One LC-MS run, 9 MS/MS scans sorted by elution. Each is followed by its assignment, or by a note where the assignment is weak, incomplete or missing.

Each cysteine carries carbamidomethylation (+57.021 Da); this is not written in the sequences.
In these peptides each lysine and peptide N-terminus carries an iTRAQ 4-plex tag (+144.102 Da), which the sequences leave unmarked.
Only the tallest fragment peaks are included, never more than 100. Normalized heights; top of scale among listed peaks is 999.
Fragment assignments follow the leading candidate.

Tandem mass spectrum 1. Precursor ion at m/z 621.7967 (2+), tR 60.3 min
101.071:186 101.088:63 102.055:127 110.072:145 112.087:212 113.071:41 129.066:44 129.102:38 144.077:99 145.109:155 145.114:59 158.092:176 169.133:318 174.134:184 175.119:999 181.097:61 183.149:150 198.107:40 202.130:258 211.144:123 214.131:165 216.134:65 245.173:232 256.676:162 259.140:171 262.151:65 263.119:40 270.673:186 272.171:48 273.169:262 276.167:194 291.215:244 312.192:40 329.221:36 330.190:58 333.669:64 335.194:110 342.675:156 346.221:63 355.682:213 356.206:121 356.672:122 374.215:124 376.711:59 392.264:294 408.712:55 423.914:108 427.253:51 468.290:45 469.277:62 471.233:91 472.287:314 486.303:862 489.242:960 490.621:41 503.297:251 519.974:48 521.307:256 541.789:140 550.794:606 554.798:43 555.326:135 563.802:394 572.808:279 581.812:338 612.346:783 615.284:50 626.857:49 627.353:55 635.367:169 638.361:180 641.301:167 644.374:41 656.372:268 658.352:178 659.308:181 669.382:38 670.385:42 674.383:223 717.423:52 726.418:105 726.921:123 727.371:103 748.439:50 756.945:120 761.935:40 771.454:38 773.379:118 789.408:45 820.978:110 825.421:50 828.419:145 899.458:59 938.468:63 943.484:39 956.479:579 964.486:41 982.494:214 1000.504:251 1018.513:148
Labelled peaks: 175.12 (y_1); 276.17 (y_2); 486.30 (y_4); 202.13 (b_1); 273.17 (b_2); 374.22 (b_3); 489.24 (b_4); 158.09 (y_1-NH3); 259.14 (y_2-NH3); 468.29 (y_4-H2O); 469.28 (y_4-NH3); 555.33 (y_5-H3PO4); 656.37 (y_6-H3PO4); 943.48 (y_9-H3PO4); 356.21 (b_3-H2O); 471.23 (b_4-H2O); 659.31 (b_6-H3PO4); 174.13 (a_1); 245.17 (a_2); 346.22 (a_3); 572.81 (precursor-H3PO4 2+); 312.19 (int(PLT)); 112.09 (imm(R-NH3)); 145.11 (intact tag)
Peptide: GATDTS[Phospho]PLTR
P(correct): 98%
Protein: Kinesin-like protein KIF21B (Kif21b, Q9QXL1) | Taxon: Mus musculus | Order not fixed by the main ion series: T5-S6, P7-L8

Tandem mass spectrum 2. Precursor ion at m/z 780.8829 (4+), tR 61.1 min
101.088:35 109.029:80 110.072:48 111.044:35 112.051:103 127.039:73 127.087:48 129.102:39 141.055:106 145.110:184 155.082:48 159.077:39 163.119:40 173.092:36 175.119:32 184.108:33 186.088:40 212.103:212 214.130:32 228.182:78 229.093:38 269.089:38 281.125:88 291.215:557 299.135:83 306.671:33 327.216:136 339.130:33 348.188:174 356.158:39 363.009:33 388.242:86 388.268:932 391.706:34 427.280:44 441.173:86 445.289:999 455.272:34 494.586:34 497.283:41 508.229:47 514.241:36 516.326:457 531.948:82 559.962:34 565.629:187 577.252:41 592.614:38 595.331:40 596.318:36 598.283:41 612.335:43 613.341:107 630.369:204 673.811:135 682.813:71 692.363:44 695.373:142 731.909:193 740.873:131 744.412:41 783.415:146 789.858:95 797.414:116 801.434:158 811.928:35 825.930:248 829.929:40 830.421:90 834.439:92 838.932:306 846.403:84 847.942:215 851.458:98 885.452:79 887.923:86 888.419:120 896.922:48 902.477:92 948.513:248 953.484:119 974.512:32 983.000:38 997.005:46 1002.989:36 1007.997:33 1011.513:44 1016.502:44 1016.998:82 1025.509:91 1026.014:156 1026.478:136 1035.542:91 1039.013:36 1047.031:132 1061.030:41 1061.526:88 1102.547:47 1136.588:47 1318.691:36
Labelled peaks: 291.22 (y_1); 388.27 (y_2); 445.29 (y_3); 516.33 (y_4); 630.37 (y_5); 744.41 (y_6); 801.43 (y_7); 902.48 (y_8); 388.24 (b_2); 612.34 (b_4); 306.67 (b_4 2+); 789.86 (b_12 2+); 846.40 (b_13 2+); 896.92 (b_14 2+); 598.28 (b_14 3+); 427.28 (y_3-H2O); 613.34 (y_5-NH3); 695.37 (b_5-H3PO4); 348.19 (b_5-H3PO4 2+); 391.71 (b_6-H3PO4 2+); 1026.48 (b_8-H3PO4); 740.87 (b_12-H3PO4 2+); 797.41 (b_13-H3PO4 2+); 847.94 (b_14-H3PO4 2+); 887.92 (b_14-H2O 2+); 888.42 (b_14-NH3 2+); 953.48 (b_16-H3PO4 2+); 997.01 (b_17-H3PO4 2+); 1025.51 (b_18-H3PO4 2+); 1061.03 (b_19-H3PO4 2+); 127.09 (int(GP-CO)); 155.08 (int(GP)); 159.08 (int(TG)); 173.09 (int(AT)); 184.11 (int(PN-CO)); 186.09 (int(NA)); 212.10 (int(PN)); 229.09 (int(NN)); 281.13 (int(PNS-H2O)); 299.14 (int(PNS)); 356.16 (int(PNSG)); 455.27 (int(ARLN)); 110.07 (imm(H)); 145.11 (intact tag); 1026.01 (b_18-H3PO4 2+ M+1); 1061.53 (b_19-H3PO4 2+ M+1)
Peptide: SRSHT[Phospho]SEDARLNITPNSGATGNNAGPK
P(correct): 95%
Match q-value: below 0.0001 | Protein: Protein NDRG1 (Ndrg1, Q62433) | Taxon: Mus musculus | Order not fixed by the main ion series: S1-R2, S3-H4, T5-N12, P15-A19

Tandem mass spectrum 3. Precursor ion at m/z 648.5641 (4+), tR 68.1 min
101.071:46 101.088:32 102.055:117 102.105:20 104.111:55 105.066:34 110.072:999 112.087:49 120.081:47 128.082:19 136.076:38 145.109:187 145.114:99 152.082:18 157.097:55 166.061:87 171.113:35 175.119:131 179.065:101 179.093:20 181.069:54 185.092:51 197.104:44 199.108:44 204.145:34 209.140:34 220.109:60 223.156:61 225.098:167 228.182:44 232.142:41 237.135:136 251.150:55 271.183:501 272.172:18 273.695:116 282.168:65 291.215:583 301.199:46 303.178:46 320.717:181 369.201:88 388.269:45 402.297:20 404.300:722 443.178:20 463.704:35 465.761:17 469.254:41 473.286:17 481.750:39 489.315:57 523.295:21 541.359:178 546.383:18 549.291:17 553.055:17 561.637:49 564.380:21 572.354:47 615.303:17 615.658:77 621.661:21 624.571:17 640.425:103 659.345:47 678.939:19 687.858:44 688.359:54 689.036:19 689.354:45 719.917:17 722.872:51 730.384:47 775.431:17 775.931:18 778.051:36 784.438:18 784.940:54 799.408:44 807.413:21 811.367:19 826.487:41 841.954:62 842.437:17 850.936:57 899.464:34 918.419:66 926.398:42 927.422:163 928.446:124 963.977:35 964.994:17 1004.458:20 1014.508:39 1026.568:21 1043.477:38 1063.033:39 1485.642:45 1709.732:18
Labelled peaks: 291.22 (y_1); 404.30 (y_2); 541.36 (y_3); 271.18 (y_3 2+); 640.43 (y_4); 320.72 (y_4 2+); 826.49 (y_6); 1026.57 (y_8); 282.17 (b_1); 369.20 (b_2); 811.37 (b_6); 926.40 (b_7); 463.70 (b_7 2+); 719.92 (y_11-H3PO4 2+); 784.44 (y_12-H3PO4 2+); 841.95 (y_13-H3PO4 2+); 899.46 (y_14-H3PO4 2+); 1004.46 (y_15-NH3 2+); 1014.51 (y_16-H3PO4 2+); 1063.03 (y_17-H3PO4 2+); 549.29 (b_4-H2O); 927.42 (b_15-H3PO4 2+); 157.10 (int(SP-CO)); 171.11 (int(PT-CO)); 185.09 (int(SP)); 199.11 (int(PT)); 209.14 (int(VH-CO)); 223.16 (int(HL-CO)); 237.14 (int(VH)); 251.15 (int(HL)); 443.18 (int(PTED)); 473.29 (int(KAE)); 102.06 (imm(E)); 110.07 (imm(H)); 145.11 (intact tag)
Peptide: HSPTEDDES[Phospho]AKAEADVHLK
P(correct): 99%
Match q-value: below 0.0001 | Protein: Microtubule-associated protein 1B (Map1b, P14873) | Taxon: Mus musculus | Order not fixed by the main ion series: P3-D6, E8-K11, A12-E13, A14-D15

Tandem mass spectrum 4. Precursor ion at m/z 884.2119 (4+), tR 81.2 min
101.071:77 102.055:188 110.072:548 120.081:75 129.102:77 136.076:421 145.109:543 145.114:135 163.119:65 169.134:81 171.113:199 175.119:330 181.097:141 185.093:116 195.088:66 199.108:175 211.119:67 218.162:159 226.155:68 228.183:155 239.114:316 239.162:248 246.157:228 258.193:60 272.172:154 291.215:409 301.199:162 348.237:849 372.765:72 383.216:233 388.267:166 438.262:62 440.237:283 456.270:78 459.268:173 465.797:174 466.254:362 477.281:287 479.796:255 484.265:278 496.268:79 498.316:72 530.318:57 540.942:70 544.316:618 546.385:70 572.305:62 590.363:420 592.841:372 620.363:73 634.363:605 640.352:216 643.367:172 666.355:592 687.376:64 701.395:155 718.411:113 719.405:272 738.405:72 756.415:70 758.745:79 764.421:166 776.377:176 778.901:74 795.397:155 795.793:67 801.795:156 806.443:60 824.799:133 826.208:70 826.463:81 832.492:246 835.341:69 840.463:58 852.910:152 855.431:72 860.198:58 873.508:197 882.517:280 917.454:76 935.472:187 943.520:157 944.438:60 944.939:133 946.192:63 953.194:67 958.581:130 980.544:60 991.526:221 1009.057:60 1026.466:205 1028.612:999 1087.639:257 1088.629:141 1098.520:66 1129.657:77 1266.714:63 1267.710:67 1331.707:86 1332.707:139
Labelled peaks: 291.22 (y_1); 348.24 (y_2); 477.28 (y_3); 590.36 (y_4); 719.41 (y_5); 832.49 (y_6); 1028.61 (y_8); 1129.66 (y_9); 1266.71 (y_10); 882.52 (y_13 2+); 246.16 (b_1); 383.22 (b_2); 484.27 (b_3); 459.27 (y_3-H2O); 701.40 (y_5-H2O); 873.51 (y_13-H2O 2+); 466.25 (b_3-H2O); 935.47 (b_8-H3PO4); 218.16 (a_1); 456.27 (a_3); 498.32 (int(PQK)); 101.07 (imm(Q)); 102.06 (imm(E)); 110.07 (imm(H)); 145.11 (intact tag); 1267.71 (y_10 M+1)
Peptide: THTPS[Phospho]PTSPKSNS[Phospho]PQKHTPVLELEGK
P(correct): 45%
Alternatives: THTPSPTS[Phospho]PKSNS[Phospho]PQKHTPVLELEGK 20%; THTPS[Phospho]PTSPKS[Phospho]NSPQKHTPVLELEGK 10%; THTPS[Phospho]PTS[Phospho]PKSNSPQKHTPVLELEGK 5%
The site of the modification is ambiguous.

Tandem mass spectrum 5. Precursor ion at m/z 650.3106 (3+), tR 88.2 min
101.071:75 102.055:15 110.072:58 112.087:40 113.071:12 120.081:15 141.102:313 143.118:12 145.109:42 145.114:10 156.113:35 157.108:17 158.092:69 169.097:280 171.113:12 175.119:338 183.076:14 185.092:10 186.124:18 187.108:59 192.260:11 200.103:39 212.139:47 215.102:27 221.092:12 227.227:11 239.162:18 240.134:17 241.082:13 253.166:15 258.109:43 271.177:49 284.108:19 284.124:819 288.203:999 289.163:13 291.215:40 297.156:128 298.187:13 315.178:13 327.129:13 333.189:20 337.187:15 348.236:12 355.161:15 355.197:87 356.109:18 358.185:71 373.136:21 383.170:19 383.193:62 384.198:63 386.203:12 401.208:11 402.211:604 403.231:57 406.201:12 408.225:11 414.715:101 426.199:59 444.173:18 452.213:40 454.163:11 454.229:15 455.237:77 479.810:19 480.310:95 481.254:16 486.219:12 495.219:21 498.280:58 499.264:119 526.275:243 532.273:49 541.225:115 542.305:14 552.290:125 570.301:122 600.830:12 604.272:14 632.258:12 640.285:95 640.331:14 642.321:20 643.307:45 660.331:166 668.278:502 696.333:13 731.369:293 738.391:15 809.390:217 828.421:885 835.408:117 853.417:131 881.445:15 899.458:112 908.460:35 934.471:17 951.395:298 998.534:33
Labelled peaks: 175.12 (y_1); 288.20 (y_2); 403.23 (y_3); 532.27 (y_4); 660.33 (y_5); 731.37 (y_6); 828.42 (y_7); 414.72 (y_7 2+); 899.46 (y_8); 998.53 (y_9); 333.19 (b_2); 668.28 (b_5); 951.40 (b_8); 157.11 (y_1-H2O); 158.09 (y_1-NH3); 271.18 (y_2-NH3); 386.20 (y_3-NH3); 642.32 (y_5-H2O); 643.31 (y_5-NH3); 406.20 (y_7-NH3 2+); 881.45 (y_8-H2O); 315.18 (b_2-H2O); 402.21 (b_3-H3PO4); 499.26 (b_4-H3PO4); 570.30 (b_5-H3PO4); 738.39 (b_7-H3PO4); 853.42 (b_8-H3PO4); 640.29 (a_5); 141.10 (int(PA-CO)); 143.12 (int(VA-CO)); 169.10 (int(PA)); 171.11 (int(VA)); 187.11 (int(DV-CO)); 200.10 (int(AQ)); 215.10 (int(DV)); 240.13 (int(APA)); 258.11 (int(QE)); 284.12 (int(PAD)); 297.16 (int(PAQ)); 337.19 (int(PAPA)); 355.16 (int(APAD)); 373.14 (int(QED)); 383.19 (int(PADV)); 426.20 (int(PAQE)); 444.17 (int(AQED)); 452.21 (int(PAPAD)); 454.23 (int(PADVA)); 486.22 (int(QEDL)); 541.23 (int(PAQED)); 101.07 (imm(Q)); 102.06 (imm(E)); 112.09 (imm(R-NH3)); 145.11 (intact tag)
Peptide: STS[Phospho]PAPADVAPAQEDLR
P(correct): 99%
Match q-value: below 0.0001 | Protein: Ras GTPase-activating protein-binding protein 1 (G3bp1, P97855) | Taxon: Mus musculus | Order not fixed by the main ion series: S1-T2, S3-A5, P6-D8

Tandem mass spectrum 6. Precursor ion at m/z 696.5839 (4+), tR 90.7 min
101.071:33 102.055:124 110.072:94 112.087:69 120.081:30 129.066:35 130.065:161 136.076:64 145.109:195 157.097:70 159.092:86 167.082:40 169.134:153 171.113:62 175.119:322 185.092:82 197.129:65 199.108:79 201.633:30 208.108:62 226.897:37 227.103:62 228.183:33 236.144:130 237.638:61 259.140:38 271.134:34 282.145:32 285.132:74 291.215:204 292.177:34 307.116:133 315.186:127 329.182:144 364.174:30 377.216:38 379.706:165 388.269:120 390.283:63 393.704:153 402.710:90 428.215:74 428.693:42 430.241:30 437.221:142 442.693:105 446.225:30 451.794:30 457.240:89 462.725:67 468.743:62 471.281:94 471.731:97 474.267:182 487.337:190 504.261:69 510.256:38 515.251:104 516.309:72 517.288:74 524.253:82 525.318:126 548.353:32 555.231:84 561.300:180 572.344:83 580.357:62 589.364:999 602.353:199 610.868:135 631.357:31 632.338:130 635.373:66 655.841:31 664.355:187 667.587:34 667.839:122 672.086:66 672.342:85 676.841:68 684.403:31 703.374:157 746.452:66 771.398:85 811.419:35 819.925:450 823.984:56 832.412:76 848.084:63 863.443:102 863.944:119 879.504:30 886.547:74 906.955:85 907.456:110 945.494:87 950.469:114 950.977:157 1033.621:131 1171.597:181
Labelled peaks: 175.12 (y_1); 377.22 (y_3); 474.27 (y_4); 237.64 (y_4 2+); 561.30 (y_5); 632.34 (y_6); 703.37 (y_7); 832.41 (y_8); 945.49 (y_9); 1171.60 (y_11); 664.36 (y_12 2+); 771.40 (y_14 2+); 819.93 (y_15 2+); 863.44 (y_16 2+); 906.96 (y_17 2+); 950.47 (y_18 2+); 201.63 (b_2 2+); 285.13 (b_3 2+); 442.69 (b_5 2+); 259.14 (y_2-NH3); 457.24 (y_4-NH3); 655.84 (y_12-NH3 2+); 811.42 (y_15-NH3 2+); 471.28 (b_3-H3PO4); 236.14 (b_3-H3PO4 2+); 329.18 (b_4-H3PO4 2+); 393.70 (b_5-H3PO4 2+); 437.22 (b_6-H3PO4 2+); 524.25 (b_8-H3PO4 2+); 672.09 (precursor-H3PO4 4+); 102.06 (imm(E)); 112.09 (imm(R-NH3)); 159.09 (imm(W)); 145.11 (intact tag); 672.34 (precursor-H3PO4 4+ M+1); 863.94 (y_16 2+ M+1); 907.46 (y_17 2+ M+1); 950.98 (y_18 2+ M+1)
Peptide: TRS[Phospho]WESSSPVDRPELEAASPTTR
P(correct): 65%
Alternatives: T[Phospho]RSWESSSPVDRPELEAASPTTR 35%
The site of the modification is ambiguous.
Protein: Zinc finger C3HC-type protein 1 (Zc3hc1, Q80YV2) | Taxon: Mus musculus

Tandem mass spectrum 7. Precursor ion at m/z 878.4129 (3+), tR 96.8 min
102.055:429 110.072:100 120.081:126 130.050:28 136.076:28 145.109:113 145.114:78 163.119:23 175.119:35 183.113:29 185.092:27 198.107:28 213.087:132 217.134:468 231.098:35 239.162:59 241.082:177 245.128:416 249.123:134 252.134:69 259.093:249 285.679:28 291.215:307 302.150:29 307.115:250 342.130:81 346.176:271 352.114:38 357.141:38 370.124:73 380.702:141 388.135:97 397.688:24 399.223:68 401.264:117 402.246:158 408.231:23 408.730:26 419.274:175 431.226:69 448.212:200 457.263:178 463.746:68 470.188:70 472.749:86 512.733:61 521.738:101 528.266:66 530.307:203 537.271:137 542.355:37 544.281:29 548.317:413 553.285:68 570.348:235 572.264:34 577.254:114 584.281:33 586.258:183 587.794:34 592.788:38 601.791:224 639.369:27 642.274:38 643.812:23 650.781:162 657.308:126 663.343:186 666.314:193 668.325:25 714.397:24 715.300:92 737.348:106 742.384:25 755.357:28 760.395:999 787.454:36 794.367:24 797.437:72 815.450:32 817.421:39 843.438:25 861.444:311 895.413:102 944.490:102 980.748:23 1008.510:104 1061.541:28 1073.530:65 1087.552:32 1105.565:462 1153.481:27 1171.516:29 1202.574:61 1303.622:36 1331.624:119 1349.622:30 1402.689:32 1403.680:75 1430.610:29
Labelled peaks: 291.22 (y_1); 419.27 (y_2); 548.32 (y_3); 663.34 (y_4); 760.40 (y_5); 380.70 (y_5 2+); 861.44 (y_6); 431.23 (y_6 2+); 1008.51 (y_7); 1105.57 (y_8); 553.29 (y_8 2+); 668.33 (b_4); 755.36 (b_5); 521.74 (b_8 2+); 1171.52 (b_9); 586.26 (b_9 2+); 650.78 (b_10 2+); 715.30 (b_11 2+); 401.26 (y_2-H2O); 402.25 (y_2-NH3); 530.31 (y_3-H2O); 742.38 (y_5-H2O); 843.44 (y_6-H2O); 1087.55 (y_8-H2O); 544.28 (y_8-H2O 2+); 457.26 (b_3-H3PO4); 570.35 (b_4-H3PO4); 285.68 (b_4-H3PO4 2+); 737.35 (b_5-H2O); 714.40 (b_6-H3PO4); 794.37 (b_6-H2O); 397.69 (b_6-H2O 2+); 815.45 (b_7-H3PO4); 895.41 (b_7-H2O); 408.23 (b_7-H3PO4 2+); 448.21 (b_7-H2O 2+); 944.49 (b_8-H3PO4); 472.75 (b_8-H3PO4 2+); 512.73 (b_8-H2O 2+); 1073.53 (b_9-H3PO4); 537.27 (b_9-H3PO4 2+); 577.25 (b_9-H2O 2+); 1202.57 (b_10-H3PO4); 601.79 (b_10-H3PO4 2+); 1331.62 (b_11-H3PO4); 666.31 (b_11-H3PO4 2+); 185.09 (int(PD-CO)); 213.09 (int(PD)); 217.13 (int(PF-CO)); 231.10 (int(TE)); 241.08 (int(EE-H2O)); 245.13 (int(PF)); 249.12 (int(FT)); 259.09 (int(EE)); 342.13 (int(PDE)); 346.18 (int(PFT)); 370.12 (int(EEE-H2O)); 388.14 (int(EEE)); 470.19 (int(PDEQ)); 102.06 (imm(E)); 120.08 (imm(F)); 145.11 (intact tag)
Peptide: RS[Phospho]SISGTEEEEVPFTPDEQK
P(correct): 50%
Alternatives: RSS[Phospho]ISGTEEEEVPFTPDEQK 45%
The site of the modification is ambiguous.

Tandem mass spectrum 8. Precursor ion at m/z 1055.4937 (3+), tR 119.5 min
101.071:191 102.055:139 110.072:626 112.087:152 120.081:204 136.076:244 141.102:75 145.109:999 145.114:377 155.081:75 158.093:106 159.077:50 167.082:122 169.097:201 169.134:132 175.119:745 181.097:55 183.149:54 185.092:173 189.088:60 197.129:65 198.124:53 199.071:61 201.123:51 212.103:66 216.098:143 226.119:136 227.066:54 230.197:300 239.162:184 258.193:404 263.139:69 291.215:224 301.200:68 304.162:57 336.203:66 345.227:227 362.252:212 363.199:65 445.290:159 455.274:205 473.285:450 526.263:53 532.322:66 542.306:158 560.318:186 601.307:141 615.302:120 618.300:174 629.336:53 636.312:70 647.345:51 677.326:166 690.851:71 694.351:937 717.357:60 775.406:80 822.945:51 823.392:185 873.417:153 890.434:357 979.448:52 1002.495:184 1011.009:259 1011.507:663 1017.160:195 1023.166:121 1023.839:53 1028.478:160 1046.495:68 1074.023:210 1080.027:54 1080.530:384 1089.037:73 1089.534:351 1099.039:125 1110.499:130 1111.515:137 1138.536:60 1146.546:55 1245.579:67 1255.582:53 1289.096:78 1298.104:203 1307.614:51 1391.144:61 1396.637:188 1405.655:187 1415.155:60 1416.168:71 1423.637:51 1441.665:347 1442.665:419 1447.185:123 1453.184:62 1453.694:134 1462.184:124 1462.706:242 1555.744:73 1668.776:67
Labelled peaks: 175.12 (y_1); 363.20 (y_3); 526.26 (y_4); 694.35 (y_6); 823.39 (y_7); 1110.50 (y_10); 1441.67 (y_13); 1668.78 (y_15); 1011.01 (y_18 2+); 258.19 (b_1); 345.23 (b_2); 473.29 (b_3); 560.32 (b_4); 647.35 (b_5); 775.41 (b_6); 890.43 (b_7); 158.09 (y_1-NH3); 677.33 (y_6-NH3); 1423.64 (y_13-H2O); 1002.50 (y_18-NH3 2+); 1089.04 (y_20-H3PO4 2+); 1146.55 (y_21-H3PO4 2+); 455.27 (b_3-H2O); 542.31 (b_4-H2O); 629.34 (b_5-H2O); 873.42 (b_7-NH3); 1046.50 (b_9-H3PO4); 230.20 (a_1); 445.29 (a_3); 532.32 (a_4); 101.07 (imm(Q)); 102.06 (imm(E)); 112.09 (imm(R-NH3)); 120.08 (imm(F)); 136.08 (imm(Y)); 145.11 (intact tag); 1442.67 (y_13 M+1)
Peptide: LSQSSQDSS[Phospho]PVRNLPSFGTEEPAYSTR
P(correct): 85%
Alternatives: LSQSSQDS[Phospho]SPVRNLPSFGTEEPAYSTR 10%
The site of the modification is ambiguous.
Protein: Histone acetyltransferase KAT7 (Kat7, Q5SVQ0) | Taxon: Mus musculus | Order not fixed by the main ion series: S8-S9, P10-R12, N13-L14, P15-F17, G18-E20, P22-A23, S25-T26

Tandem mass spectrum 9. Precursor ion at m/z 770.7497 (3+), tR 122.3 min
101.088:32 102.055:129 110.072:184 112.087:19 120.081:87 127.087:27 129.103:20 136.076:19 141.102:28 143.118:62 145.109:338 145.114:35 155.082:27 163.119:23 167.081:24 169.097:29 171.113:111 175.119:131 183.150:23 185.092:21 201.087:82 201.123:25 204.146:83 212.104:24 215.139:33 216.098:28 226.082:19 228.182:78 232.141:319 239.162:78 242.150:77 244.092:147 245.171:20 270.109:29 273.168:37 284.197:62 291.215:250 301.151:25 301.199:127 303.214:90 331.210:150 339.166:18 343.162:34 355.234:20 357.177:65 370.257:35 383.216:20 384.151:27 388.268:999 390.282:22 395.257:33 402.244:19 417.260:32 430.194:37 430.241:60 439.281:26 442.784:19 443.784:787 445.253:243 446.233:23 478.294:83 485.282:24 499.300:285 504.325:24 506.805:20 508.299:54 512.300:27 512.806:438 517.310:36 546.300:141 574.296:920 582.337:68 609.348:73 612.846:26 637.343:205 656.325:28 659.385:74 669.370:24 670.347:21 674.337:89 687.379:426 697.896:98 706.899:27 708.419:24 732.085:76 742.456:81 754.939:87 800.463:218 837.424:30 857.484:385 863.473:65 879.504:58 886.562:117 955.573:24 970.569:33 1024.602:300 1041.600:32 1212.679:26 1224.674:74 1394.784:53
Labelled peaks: 291.22 (y_1); 388.27 (y_2); 517.31 (y_3); 395.26 (y_4 2+); 886.56 (y_5); 443.78 (y_5 2+); 232.14 (b_1); 331.21 (b_2); 445.25 (b_3); 574.30 (b_4); 687.38 (b_5); 800.46 (b_6); 857.48 (b_7); 970.57 (b_8); 1041.60 (b_9); 370.26 (y_2-H2O); 499.30 (y_3-H2O); 955.57 (y_6-H3PO4); 478.29 (y_6-H3PO4 2+); 706.90 (y_11-H3PO4 2+); 669.37 (b_5-H2O); 670.35 (b_5-NH3); 204.15 (a_1); 303.21 (a_2); 417.26 (a_3); 546.30 (a_4); 659.39 (a_5); 143.12 (int(LG-CO)); 171.11 (int(LG)); 201.09 (int(AE)); 216.10 (int(NE-CO)); 226.08 (int(NE-H2O)); 242.15 (int(GLA)); 244.09 (int(NE)); 284.20 (int(ILG)); 339.17 (int(NEI-H2O)); 343.16 (int(VNE)); 355.23 (int(LGLA)); 357.18 (int(NEI)); 402.24 (int(KE)); 102.06 (imm(E)); 145.11 (intact tag)
Peptide: SVNEILGLAESS[Phospho]PKEPK
P(correct): 95%
Protein: Caspase activity and apoptosis inhibitor 1 (Caap1, Q8VDY9) | Taxon: Mus musculus | Order not fixed by the main ion series: E10-S12

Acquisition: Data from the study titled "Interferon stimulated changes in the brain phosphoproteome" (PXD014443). This sample is of Mus musculus origin. The sample: material: primary astrocytes; extract: singly phosphorylated peptides; fraction: 2. Enzyme used for proteolysis: trypsin. For these measurements the instrument was Q Exactive.